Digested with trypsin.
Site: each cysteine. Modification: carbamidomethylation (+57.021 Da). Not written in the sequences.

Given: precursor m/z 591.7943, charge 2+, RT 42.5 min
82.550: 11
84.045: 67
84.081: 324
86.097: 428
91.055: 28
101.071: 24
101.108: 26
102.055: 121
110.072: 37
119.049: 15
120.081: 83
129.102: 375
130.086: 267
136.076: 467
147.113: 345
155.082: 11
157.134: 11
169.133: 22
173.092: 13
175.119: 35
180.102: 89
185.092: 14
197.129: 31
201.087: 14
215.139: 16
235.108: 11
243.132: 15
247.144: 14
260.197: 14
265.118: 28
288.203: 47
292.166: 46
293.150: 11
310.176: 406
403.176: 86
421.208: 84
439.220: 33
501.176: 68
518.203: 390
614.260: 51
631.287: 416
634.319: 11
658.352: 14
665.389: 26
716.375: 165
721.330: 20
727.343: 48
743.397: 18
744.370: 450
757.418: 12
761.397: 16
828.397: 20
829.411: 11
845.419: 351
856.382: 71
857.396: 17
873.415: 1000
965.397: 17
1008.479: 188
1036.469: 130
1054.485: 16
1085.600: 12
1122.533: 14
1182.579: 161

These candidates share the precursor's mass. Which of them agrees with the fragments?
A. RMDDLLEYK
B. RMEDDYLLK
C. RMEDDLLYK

Answer A: RMDDLLEYK.

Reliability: 99%
Interpreted peaks: {"84.045": "imm E-H2O", "84.081": "imm K-NH3", "86.097": "imm L/I", "101.108": "imm K", "102.055": "imm E", "129.102": "y1-H2O", "130.086": "y1-NH3", "136.076": "imm Y", "147.113": "y1", "215.139": "internal-LE-CO", "243.132": "internal-LE", "292.166": "y2-H2O", "293.150": "y2-NH3", "310.176": "y2", "403.176": "b3", "421.208": "y3-H2O", "439.220": "y3", "501.176": "b4-NH3", "518.203": "b4", "614.260": "b5-NH3", "631.287": "b5", "665.389": "y5", "716.375": "a6", "727.343": "b6-NH3", "744.370": "b6", "845.419": "a7", "856.382": "b7-NH3", "873.415": "b7", "1008.479": "y8-H2O", "1036.469": "b8", "1182.579": "precursor"}